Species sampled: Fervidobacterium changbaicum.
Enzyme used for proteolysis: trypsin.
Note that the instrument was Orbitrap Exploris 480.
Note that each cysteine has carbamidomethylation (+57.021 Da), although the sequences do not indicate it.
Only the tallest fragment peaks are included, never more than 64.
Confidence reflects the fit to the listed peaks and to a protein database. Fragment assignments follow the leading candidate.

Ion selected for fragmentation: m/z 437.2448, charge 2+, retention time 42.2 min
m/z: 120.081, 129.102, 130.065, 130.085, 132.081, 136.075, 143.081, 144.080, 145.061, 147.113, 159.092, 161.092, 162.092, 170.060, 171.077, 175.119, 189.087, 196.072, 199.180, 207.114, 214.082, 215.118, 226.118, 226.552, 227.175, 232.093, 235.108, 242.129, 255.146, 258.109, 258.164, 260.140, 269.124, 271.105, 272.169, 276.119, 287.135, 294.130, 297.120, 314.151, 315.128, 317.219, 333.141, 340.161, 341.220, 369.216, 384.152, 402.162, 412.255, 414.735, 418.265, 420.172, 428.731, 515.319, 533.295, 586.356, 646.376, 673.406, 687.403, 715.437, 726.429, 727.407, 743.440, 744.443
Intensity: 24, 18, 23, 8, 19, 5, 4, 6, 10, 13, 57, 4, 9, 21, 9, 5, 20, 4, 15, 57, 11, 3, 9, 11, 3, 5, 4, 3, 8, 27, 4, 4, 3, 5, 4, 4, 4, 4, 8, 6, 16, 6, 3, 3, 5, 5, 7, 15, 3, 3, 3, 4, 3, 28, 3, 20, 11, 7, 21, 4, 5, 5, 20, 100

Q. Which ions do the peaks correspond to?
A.
| m/z | ion |
|---|---|
| 129.10 | y1-H2O |
| 130.09 | y1-NH3 |
| 147.11 | y1 |
| 159.09 | imm W |
| 258.16 | y5²⁺ |
| 260.14 | a2 |
| 317.22 | y3 |
| 369.22 | internal-PTGI |
| 418.27 | y4 |
| 428.73 | parent-NH3²⁺ |
| 515.32 | y5 |
| 586.36 | y6 |
| 687.40 | y7 |

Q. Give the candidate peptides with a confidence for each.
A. WTAPTGIK
Confidence: confident

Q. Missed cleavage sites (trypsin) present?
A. No, none.

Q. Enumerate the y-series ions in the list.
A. y1, y3, y4, y5, y6 and y7.

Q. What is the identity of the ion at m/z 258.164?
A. Assignment for m/z 258.164: y5²⁺, i.e. the last 5 residues (PTGIK), charge 2+.